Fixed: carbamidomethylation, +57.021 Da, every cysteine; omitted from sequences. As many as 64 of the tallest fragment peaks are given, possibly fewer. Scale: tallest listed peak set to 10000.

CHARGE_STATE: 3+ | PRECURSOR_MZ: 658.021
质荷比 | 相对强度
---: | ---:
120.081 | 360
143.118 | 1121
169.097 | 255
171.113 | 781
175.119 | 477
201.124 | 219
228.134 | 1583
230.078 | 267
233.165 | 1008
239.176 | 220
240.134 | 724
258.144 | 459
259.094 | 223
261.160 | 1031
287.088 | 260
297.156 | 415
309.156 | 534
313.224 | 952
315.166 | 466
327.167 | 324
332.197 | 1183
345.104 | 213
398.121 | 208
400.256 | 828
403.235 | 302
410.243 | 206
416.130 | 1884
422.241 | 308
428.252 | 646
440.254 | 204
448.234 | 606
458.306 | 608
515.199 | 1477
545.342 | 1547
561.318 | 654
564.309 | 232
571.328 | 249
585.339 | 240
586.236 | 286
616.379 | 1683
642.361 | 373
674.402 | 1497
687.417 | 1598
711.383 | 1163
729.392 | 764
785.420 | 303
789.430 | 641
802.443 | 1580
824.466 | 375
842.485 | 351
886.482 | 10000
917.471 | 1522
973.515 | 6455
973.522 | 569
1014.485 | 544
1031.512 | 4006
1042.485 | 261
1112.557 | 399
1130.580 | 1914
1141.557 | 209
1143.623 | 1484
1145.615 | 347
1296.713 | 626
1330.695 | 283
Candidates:
  IFAAPAASIVNDDAASGILR (prob. 99%)
PTMs: none
Theoretical neutral mass: 1971.0425 Da
Intensity explained: 40%
Cleavages seen: 15 of 19
From protein: Nicastrin (LOC113492661, A0A7E5VCS3)
Protein positions: 698-717
Species: Trichoplusia ni
Observed mass: 1971.041 Da
Residues the ladder does not order: I1-F2, P5-A6, G17-L19
Peak labels:
mz,ion
1031.512,y10
1130.580,y11
616.379,y6
687.417,y7
802.443,y8
545.342,y5
917.471,y9
332.197,b3
711.383,b8-18
261.160,b2
233.165,a2
729.392,b8
240.134,internal AAP
458.306,y4
1014.485,y10-17
175.119,y1
258.144,internal SGI
824.466,b9-18
642.361,b7
120.081,F immonium
842.485,b9
327.167,internal PAAS
785.420,y16(2+)
403.235,b4
1330.695,y13
571.328,b6
345.104,internal NDD
440.254,internal PAASI

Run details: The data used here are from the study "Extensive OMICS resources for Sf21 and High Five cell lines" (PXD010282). Species listed for the study: Spodoptera frugiperda and Trichoplusia ni. Experimental condition: strain: High Five; material: cells; extract: tryptic peptides, high pH reversed-phase prefractionated; method: MaxQuant Andromeda peak list, HCD FTMS. For digestion, trypsin was used. The peak lists were processed by MaxQuant, which moves fragments of known charge to their 1+ m/z.